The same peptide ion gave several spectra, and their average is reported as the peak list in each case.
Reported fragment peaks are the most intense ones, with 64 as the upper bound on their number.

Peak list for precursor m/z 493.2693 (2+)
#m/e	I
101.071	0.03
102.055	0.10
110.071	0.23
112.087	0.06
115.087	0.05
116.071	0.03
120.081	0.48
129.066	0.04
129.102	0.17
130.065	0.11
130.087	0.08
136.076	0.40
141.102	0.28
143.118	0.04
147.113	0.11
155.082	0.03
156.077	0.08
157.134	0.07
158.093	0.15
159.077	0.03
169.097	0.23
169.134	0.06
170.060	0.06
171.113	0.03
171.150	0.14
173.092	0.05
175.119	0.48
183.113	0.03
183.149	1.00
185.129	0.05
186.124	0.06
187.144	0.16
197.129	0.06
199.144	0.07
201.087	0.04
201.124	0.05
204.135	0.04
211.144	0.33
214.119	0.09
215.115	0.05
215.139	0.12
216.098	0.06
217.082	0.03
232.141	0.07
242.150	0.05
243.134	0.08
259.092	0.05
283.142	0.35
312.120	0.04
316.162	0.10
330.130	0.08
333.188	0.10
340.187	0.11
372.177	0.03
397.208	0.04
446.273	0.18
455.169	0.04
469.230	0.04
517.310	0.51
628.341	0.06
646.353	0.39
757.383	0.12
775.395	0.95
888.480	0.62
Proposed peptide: PLEEALTGR - 99%
Elemental formula: C42H72N12O15 | Matched intensity: 64% | Protein: Small ribosomal subunit biogenesis GTPase RsgA (rsgA, P39286) | Protein's organism: Escherichia coli | Residues the ladder does not order: none
Identified fragments: {"imm(E)": 102.06, "imm(R-NH3)": 112.09, "int. AL-CO": 157.13, "y1-NH3+": 158.09, "int. TG": 159.08, "int. EA-CO": 173.09, "y1+": 175.12, "a2+": 183.15, "int. AL": 185.13, "int. LT-CO": 187.14, "int. LT-H2O": 197.13, "int. EA": 201.09, "b2+": 211.14, "y2-NH3+": 215.12, "int. LT": 215.14, "y2+": 232.14, "int. LE": 243.13, "int. EE": 259.09, "int. EEA-H2O": 312.12, "y3-NH3+": 316.16, "int. EEA": 330.13, "y3+": 333.19, "b3+": 340.19, "int. LEE": 372.18, "y4+": 446.27, "b4+": 469.23, "y5+": 517.31, "y6-H2O+": 628.34, "y6+": 646.35, "y7-H2O+": 757.38, "y7+": 775.40, "y8+": 888.48}

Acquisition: The sample material stems from Escherichia coli. Peptides were fragmented with HCD.